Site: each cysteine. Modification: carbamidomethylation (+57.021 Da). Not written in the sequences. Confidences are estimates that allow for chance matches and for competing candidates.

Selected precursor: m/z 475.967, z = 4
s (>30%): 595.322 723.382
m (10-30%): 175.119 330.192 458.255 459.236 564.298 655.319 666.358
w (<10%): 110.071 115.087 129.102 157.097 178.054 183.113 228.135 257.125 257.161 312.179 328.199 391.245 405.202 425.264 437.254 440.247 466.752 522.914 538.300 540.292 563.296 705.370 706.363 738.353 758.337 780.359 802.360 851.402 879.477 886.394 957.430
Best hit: AAQIREEDDAM[Oxidation]DDLHR
ID confidence: 0.90
Competing matches: none
Mods: oxidation on M11
Theoretical neutral mass: 1899.8381 Da
Intensity explained: 16%
Cleavages seen: 6 of 15
Source protein: Phosphate-specific transport system accessory protein PhoU homolog 2 (phoU2, P9WI95)
Position in protein: 147-162
Order not fixed by the main ion series: A1-A10
Marked peaks: [(110.071, "Imm-H"), (115.087, "a2"), (175.119, "y1"), (312.179, "y2"), (425.264, "y3"), (540.292, "y4"), (655.319, "y5"), (738.353, "y6-CH4SO"), (802.360, "y6")]
Likely co-fragmented peptide: AGVGAGTVYR [z=2] - b3 228.135, y3 437.254, y4 538.300, y5 595.322, y6 666.358, y7 723.382, y9 879.477

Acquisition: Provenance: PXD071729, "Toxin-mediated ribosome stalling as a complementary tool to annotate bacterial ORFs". organism=Mycobacterium tuberculosis H37Rv. Proteins were subjected to digestion with trypsin. Acquisition was done on Orbitrap Eclipse.